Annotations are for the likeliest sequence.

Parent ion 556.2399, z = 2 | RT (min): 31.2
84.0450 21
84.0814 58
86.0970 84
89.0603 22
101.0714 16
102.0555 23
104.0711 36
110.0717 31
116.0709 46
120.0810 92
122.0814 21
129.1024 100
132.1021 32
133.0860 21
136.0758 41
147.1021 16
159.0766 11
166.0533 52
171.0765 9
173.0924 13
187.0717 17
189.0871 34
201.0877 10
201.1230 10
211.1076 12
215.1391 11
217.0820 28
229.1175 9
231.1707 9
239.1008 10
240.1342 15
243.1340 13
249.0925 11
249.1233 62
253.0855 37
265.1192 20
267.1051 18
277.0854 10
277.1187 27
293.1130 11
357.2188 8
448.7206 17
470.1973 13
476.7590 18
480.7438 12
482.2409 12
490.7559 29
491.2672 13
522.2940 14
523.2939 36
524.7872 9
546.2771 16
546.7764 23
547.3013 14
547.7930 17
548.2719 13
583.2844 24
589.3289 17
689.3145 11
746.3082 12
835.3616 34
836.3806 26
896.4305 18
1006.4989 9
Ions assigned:
y_1 166.0533
y_2 253.0855
y_8 835.3616
b_2 277.1187
b_7 746.3082
y_2-CH4SO 189.0871
a_2 249.1233
imm(E-H2O) 84.0450
imm(L/I) 86.0970
imm(E) 102.0555
imm(H) 110.0717
imm(F) 120.0810
Sequence: FESSSHAISM[Oxidation]
ID confidence: strong, 90%
Formula: C46H70N12O18S
Intensity explained: 33%
Cleavages seen: 4 of 9
From protein: Exocyst complex component 4 (EXOC4, Q96A65)
Measured neutral mass: 1110.465 Da
Order not fixed by the main ion series: F1-E2, S3-A7

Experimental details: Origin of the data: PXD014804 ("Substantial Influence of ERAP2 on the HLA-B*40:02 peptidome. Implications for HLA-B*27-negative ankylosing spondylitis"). The biological material was derived from Homo sapiens. Sample conditions: strain: HMy2.C1R transfected with HLA-B*40:02; material: B lymphoblastoid cells; extract: HLA class I-bound peptides (W6/32 immunoaffinity, acid elution). No protease step here; the peptides were measured undigested. Fragmentation: HCD; instrument: Q Exactive.